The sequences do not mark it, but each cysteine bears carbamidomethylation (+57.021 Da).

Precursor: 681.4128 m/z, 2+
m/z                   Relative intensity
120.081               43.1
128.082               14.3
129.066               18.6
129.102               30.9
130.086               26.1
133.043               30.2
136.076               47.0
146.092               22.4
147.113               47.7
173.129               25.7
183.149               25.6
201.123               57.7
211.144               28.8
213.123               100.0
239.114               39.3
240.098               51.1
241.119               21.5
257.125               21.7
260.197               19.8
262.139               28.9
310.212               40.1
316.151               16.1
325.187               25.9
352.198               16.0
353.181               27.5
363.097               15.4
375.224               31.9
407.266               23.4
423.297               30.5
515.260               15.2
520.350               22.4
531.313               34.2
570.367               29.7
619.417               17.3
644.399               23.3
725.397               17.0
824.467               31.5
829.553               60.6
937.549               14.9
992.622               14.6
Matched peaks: 120.081: immonium F, 129.102: y1-H2O, 130.086: y1-NH3, 136.076: immonium Y, 147.113: y1, 183.149: int(PI-CO), 211.144: int(PI), 239.114: b2-H2O, 240.098: b2-NH3, 257.125: b2, 260.197: y2, 310.212: y5²⁺, 352.198: b3-H2O, 353.181: b3-NH3, 407.266: y3, 423.297: int(PIVL), 515.260: b4-H2O, 520.350: y4, 570.367: int(PIVLF), 619.417: y5, 725.397: b6-H2O, 824.467: b7-H2O, 829.553: y7, 937.549: b8-H2O, 992.622: y8
Match: QQIYPIVLFIK
Conf.: 0.99
Other possibilities: none found
Modifications: none
Monoisotopic mass: 1360.8119 Da
Explained intensity: 61%
Bond coverage: 8 of 10
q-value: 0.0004
Observed mass: 1360.811 Da

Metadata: Organisms in this study: Spodoptera frugiperda and Trichoplusia ni. The sample: strain: Sf21; material: cells; extract: tryptic peptides, high pH reversed-phase prefractionated; method: MaxQuant Andromeda peak list, HCD FTMS. Peptides were generated by digestion with trypsin. Multiply charged fragments may be listed at their singly charged m/z, since the data were charge-deconvoluted.